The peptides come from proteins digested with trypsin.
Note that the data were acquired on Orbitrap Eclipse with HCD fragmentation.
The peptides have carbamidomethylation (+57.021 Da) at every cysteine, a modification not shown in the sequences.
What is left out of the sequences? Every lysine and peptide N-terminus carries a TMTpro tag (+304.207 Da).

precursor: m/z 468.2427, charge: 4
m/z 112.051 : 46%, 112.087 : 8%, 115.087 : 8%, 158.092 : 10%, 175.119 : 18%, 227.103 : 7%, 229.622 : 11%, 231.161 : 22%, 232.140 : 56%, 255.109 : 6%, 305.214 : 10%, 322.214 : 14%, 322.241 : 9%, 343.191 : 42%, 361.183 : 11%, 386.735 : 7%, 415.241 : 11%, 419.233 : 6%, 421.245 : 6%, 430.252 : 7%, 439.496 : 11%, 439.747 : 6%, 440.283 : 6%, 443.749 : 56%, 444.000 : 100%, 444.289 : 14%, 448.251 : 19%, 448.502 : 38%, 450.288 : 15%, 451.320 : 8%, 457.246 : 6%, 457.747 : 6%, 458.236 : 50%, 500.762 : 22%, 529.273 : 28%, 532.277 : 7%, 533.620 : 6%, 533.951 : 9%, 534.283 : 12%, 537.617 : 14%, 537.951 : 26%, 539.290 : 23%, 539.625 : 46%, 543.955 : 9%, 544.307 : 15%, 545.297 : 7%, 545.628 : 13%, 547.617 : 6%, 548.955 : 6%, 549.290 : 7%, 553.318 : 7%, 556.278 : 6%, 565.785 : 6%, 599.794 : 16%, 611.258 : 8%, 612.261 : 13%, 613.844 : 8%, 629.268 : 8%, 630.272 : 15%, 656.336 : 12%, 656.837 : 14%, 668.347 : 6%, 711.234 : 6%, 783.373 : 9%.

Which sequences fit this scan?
{"RLS(ph)ESLDRAPEGR": "98%"}

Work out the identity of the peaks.
444.000 is p-H3PO4^4 M+1, 232.140 is y2, 443.749 is p-H3PO4^4, 458.236 is y4, 343.191 is y6^2, 529.273 is y5, 500.762 is y9^2, 231.161 is b1^2, 175.119 is y1, 599.794 is y11-H3PO4^2, 544.307 is b7-H3PO4^2, 656.837 is y12-H3PO4^2 M+1, 322.214 is b3-H3PO4^2, 656.336 is y12-H3PO4^2, 229.622 is y4^2, 361.183 is y3, 305.214 is whole tag, 158.092 is y1-NH3, 783.373 is y7-NH3, 112.087 is Imm-R-NH3, 227.103 is int(PE), 386.735 is b4-H3PO4^2, 430.252 is b5-H3PO4^2, 556.278 is y10-H2O^2, 457.747 is y8^2 M+1, 668.347 is y6-NH3, 457.246 is y8^2

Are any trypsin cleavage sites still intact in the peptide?
2 skipped, after R1 and R8.

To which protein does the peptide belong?
Mucosa-associated lymphoid tissue lymphoma translocation protein 1 homolog (Malt1, Q2TBA3), residues 46 to 58.